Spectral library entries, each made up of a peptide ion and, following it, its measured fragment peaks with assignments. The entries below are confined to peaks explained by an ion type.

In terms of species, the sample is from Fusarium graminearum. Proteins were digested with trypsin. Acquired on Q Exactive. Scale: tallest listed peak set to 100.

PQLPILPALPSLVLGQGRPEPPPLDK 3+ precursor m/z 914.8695
198.125 [12] a2
211.145 [21] internal-LP
226.119 [100] b2
282.182 [11] internal-LPA
311.208 [3] a3
321.192 [3] b3-18
324.229 [22] internal-LPI
339.203 [49] b3
379.235 [3] internal-PALP
395.266 [5] internal-ILPA
397.247 [3] internal-PSLV
436.254 [3] b4
437.315 [4] internal-LPIL
452.289 [3] internal-QLPI
472.282 [3] y4
492.320 [10] internal-PILPA
520.279 [2] internal-PPPLD
549.341 [9] b5
569.331 [3] y5
605.403 [11] internal-PILPAL
634.432 [7] a6
662.423 [10] b6
666.385 [27] y6
892.489 [3] y8
900.505 [24] y17^2+
957.048 [4] y18^2+
992.576 [4] y19^2+
1032.585 [4] y20-17^2+
1041.098 [59] y20^2+
1048.572 [3] y9
1097.626 [9] y21^2+
1105.604 [6] y10
1184.693 [7] b23^2+
1202.709 [24] y23^2+
1290.681 [16] y12
1403.779 [13] y13
1502.827 [6] y14
1800.006 [35] y17
2081.203 [8] y20
How sure: 99%

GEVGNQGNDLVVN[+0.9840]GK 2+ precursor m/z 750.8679
129.103 [21] y1-18
130.086 [5] y1-17
147.113 [13] y1
157.098 [6] internal-VG
159.077 [27] a2
172.072 [9] internal-GN
186.124 [10] y2-18
187.072 [71] b2
204.135 [90] y2
229.119 [5] internal-EV
243.109 [7] internal-NQ
258.146 [5] a3
268.130 [5] b3-18
271.141 [16] internal-VGN
286.141 [15] b3
287.099 [6] internal-GND
300.130 [10] internal-GNQ
301.151 [7] y3-18
319.162 [91] y3
343.161 [7] b4
400.183 [7] internal-EVGN
415.157 [5] internal-QGND
418.231 [100] y4
440.179 [15] b5-17
457.204 [6] b5
517.300 [42] y5
568.239 [12] b6-17
585.263 [7] b6
630.382 [20] y6
745.409 [15] y7
854.329 [5] b9-17
859.455 [14] y8
916.477 [81] y9
967.413 [6] b10-17
1027.511 [26] y10-17
1044.535 [17] y10
1158.579 [9] y11
1198.572 [6] y12-17
1215.601 [40] y12
1314.662 [5] y13
How sure: 99%